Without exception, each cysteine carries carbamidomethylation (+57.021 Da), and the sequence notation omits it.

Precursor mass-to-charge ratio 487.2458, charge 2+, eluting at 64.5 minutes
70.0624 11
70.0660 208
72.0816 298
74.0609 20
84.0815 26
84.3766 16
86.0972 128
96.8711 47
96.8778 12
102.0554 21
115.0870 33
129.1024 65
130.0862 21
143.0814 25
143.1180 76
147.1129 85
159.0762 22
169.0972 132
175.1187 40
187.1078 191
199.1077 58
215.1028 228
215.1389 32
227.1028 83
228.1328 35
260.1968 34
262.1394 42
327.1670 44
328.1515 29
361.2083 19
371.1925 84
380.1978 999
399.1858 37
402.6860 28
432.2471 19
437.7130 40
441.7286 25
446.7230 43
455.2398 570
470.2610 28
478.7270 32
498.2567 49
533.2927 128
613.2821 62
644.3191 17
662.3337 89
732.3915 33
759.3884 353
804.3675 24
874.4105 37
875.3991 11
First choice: VDPETAVDK (prob. 0.99)
Monoisotopic mass: 972.4764 Da
Mass error: +0.7 ppm
Explained intensity: 70%
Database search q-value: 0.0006
Measured neutral mass: 972.477 Da
Residues the ladder does not order: none
Matched peaks:
mz,ion
70.0660,immonium P
72.0816,immonium V
74.0609,immonium T
84.0815,immonium K-17
102.0554,immonium E
129.1024,y1-18
130.0862,y1-17
147.1129,y1
187.1078,a2
199.1077,PE-28 internal
215.1028,b2
227.1028,PE internal
262.1394,y2
328.1515,PET internal
361.2083,y3
371.1925,y7-18(2+)
380.1978,y7(2+)
399.1858,PETA internal
432.2471,y4
437.7130,y8(2+)
478.7270,prec-17(2+)
498.2567,PETAV internal
533.2927,y5
613.2821,b6
644.3191,y6-18
662.3337,y6
759.3884,y7
874.4105,y8

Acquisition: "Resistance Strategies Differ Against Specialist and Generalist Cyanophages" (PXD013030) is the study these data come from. The proteins were cleaved with trypsin. The fragmentation method was HCD, and the measurements were made on Q Exactive.